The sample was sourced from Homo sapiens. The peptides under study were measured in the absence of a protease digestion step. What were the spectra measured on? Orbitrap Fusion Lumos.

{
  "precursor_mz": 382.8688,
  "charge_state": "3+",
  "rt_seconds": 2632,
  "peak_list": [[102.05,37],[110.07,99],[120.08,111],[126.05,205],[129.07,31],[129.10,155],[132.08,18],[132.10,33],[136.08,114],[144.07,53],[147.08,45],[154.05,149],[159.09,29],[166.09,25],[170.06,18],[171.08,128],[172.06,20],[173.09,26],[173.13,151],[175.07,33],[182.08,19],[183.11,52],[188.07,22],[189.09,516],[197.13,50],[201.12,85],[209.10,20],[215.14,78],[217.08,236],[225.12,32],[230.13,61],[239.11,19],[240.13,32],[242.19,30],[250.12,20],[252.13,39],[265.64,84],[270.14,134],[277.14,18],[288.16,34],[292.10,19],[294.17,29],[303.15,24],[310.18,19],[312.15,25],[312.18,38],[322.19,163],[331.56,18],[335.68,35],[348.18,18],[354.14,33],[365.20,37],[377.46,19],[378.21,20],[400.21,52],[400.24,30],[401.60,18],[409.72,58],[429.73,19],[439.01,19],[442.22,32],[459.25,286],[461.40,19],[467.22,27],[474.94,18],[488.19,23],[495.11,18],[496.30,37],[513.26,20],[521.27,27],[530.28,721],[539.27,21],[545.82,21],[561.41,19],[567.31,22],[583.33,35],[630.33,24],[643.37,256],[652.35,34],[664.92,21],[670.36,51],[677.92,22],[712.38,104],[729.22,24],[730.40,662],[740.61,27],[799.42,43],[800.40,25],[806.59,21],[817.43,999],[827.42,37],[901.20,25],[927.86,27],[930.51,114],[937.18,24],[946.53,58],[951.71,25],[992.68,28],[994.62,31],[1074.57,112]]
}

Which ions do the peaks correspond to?
166.09 (y1 +F) | 322.19 (y2 +R) | 459.25 (y3 +H) | 230.13 (y3²⁺) | 530.28 (y4 +A) | 265.64 (y4²⁺) | 643.37 (y5 +L) | 730.40 (y6 +S) | 817.43 (y7 +S) | 930.51 (y8 +L) | 217.08 (b2 +SE) | 442.22 (y3-NH3) | 513.26 (y4-NH3) | 712.38 (y6-H2O) | 799.42 (y7-H2O) | 800.40 (y7-NH3) | 400.21 (y7-H2O²⁺) | 521.27 (y9-H2O²⁺) | 312.15 (b3-H2O) | 189.09 (a2) | 147.08 (int(SS-CO)) | 173.13 (int(LS-CO)) | 175.07 (int(SS)) | 183.11 (int(LS-H2O)) | 201.12 (int(LS)) | 209.10 (int(AH)) | 270.14 (int(LSS-H2O)) | 288.16 (int(LSS)) | 294.17 (int(HR)) | 365.20 (int(AHR)) | 102.05 (E immonium) | 110.07 (H immonium) | 120.08 (F immonium)

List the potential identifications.
* SELSSLAHRF | 99%

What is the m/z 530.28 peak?
You are looking at y4 at m/z 530.28, which corresponds to the last 4 residues (AHRF), charge 1+.

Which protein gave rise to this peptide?
Structure-specific endonuclease subunit SLX4 (SLX4, Q8IY92), residues 768 to 777.

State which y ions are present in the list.
y1, y2, y3, y4, y5, y6, y7 and y8.

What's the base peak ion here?
m/z 817.43 corresponds to y7, i.e. the last 7 residues (SSLAHRF), charge 1+.